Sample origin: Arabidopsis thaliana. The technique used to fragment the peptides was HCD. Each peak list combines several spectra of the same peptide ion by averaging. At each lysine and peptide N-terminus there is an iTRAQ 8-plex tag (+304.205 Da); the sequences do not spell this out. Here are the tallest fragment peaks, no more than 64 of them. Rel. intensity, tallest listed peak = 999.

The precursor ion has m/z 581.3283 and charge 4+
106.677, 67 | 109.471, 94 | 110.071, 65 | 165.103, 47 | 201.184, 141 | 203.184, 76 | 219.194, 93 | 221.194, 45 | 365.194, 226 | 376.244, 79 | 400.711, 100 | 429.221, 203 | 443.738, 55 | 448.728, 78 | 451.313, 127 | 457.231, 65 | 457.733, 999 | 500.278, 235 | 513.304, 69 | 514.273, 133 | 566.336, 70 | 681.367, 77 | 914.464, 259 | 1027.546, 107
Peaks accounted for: 110.071: imm H, 365.194: b4(2+), 376.244: b1, 400.711: b5(2+), 429.221: b6(2+), 448.728: b7-18(2+), 451.313: y1, 457.733: b7(2+), 513.304: b2, 514.273: b8(2+), 566.336: y2, 681.367: y3, 914.464: b7, 1027.546: b8
Candidates, best first:
1. AHTDAGGIILLFQDDK - 0.75
2. AHTDAGGLILLFQDDK - 0.25
I/L variants: identical fragment masses.